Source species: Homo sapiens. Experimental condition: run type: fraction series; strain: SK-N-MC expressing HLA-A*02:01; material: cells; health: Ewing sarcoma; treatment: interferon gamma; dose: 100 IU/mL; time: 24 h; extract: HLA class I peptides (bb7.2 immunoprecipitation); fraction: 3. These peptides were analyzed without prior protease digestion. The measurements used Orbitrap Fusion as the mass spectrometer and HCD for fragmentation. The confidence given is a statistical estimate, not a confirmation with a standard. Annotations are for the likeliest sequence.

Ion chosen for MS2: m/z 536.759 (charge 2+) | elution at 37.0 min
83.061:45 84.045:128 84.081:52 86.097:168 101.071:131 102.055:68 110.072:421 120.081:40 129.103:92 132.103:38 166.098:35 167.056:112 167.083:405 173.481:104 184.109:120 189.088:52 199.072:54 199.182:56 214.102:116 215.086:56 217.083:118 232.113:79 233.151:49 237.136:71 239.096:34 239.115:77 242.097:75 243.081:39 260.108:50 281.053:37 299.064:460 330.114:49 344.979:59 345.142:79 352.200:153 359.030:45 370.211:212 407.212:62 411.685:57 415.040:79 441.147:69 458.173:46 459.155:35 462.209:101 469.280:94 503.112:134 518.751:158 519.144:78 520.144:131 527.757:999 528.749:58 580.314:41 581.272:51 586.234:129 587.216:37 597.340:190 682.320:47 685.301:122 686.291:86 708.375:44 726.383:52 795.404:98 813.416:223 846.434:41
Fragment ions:
E-18 immonium: 84.045
L/I immonium: 86.097
a1: 101.071
E immonium: 102.055
H immonium: 110.072
y1: 132.103
internal-SE-28: 189.088
internal-SE-18: 199.072
internal-SE: 217.083
a2: 232.113
y2: 233.151
internal-VH: 237.136
internal-HT: 239.115
b2-18: 242.097
b2-17: 243.081
b2: 260.108
b3-17: 330.114
internal-SEQ: 345.142
y3-18: 352.200
y3: 370.211
y7^2: 407.212
b7-18^2: 411.685
b4-18: 458.173
b4-17: 459.155
b8-18^2: 462.209
y4: 469.280
prec-18^2: 527.757
y5-17: 580.314
b5-18: 586.234
b5-17: 587.216
y5: 597.340
b6-18: 685.301
b6-17: 686.291
y6-18: 708.375
y6: 726.383
y7-18: 795.404
y7: 813.416
First choice: QMSEQVHTL (almost certain)
Modifications: none; Formula: C44H73N13O16S; Calculated monoisotopic mass: 1071.5019 Da; Intensity explained: 63%; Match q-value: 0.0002; Organism: Homo sapiens; Observed mass: 1071.503 Da; Order not shown by the fragments: Q1-M2